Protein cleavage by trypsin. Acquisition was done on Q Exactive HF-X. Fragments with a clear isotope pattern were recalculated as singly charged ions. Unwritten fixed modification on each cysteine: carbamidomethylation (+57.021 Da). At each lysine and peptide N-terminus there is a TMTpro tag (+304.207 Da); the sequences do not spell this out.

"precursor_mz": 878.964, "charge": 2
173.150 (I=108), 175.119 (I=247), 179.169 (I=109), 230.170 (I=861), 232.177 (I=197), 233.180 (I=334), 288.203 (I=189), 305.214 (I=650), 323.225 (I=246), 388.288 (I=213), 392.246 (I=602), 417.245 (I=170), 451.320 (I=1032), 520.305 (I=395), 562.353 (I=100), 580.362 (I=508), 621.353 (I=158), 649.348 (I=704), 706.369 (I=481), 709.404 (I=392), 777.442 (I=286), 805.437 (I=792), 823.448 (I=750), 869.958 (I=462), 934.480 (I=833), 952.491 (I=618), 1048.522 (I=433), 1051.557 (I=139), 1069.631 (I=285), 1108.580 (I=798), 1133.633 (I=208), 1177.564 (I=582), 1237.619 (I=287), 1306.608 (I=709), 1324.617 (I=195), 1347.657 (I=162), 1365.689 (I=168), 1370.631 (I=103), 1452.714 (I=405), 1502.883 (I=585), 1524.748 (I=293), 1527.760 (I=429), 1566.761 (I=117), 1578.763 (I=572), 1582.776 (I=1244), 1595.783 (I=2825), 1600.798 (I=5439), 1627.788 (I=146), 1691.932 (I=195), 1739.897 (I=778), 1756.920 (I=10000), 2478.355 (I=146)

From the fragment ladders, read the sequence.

A precursor at m/z 878.964 with charge 2+ means a neutral mass of 1755.913 Da.

Stepping through the y ions from the C-terminus, beginning from water plus a proton (19.018):
y1 451.320: +432.302 = K(+304.21)
y2 580.362: +129.042 = E
y3 709.404: +129.042 = E
y4 823.448: +114.044 = N
y5 952.491: +129.043 = E
y6 1051.557: +99.066 = V
y7 1108.580: +57.023 = G
y8 1237.619: +129.039 = E
y9 1365.689: +128.070 = Q
Interval from the last y ion to the full peptide (MH+): 391.23 = S with the terminal +304.21

b ladder, read from the N-terminal end, beginning with a proton (1.007):
b1 392.246: +391.239 = S with the terminal +304.21
b2 520.305: +128.059 = Q
b3 649.348: +129.043 = E
b4 706.369: +57.021 = G
b5 805.437: +99.068 = V
b6 934.480: +129.043 = E
b7 1048.522: +114.042 = N
b8 1177.564: +129.042 = E
b9 1306.608: +129.044 = E
Subtracting water and the last b ion from MH+: 432.30 = K(+304.21)

Record: peptide SQEGVENEEK, matched; mass 1755.914 Da, calculated.

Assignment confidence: very strong
Annotation:
451.320 → y1
580.362 → y2
709.404 → y3
823.448 → y4
952.491 → y5
1051.557 → y6
1108.580 → y7
1237.619 → y8
1365.689 → y9
392.246 → b1
520.305 → b2
649.348 → b3
706.369 → b4
805.437 → b5
934.480 → b6
1048.522 → b7
1177.564 → b8
1306.608 → b9
562.353 → y2-18
621.353 → a3
777.442 → a5
869.958 → prec-18(2+)
1756.920 → prec
305.214 → cleaved tag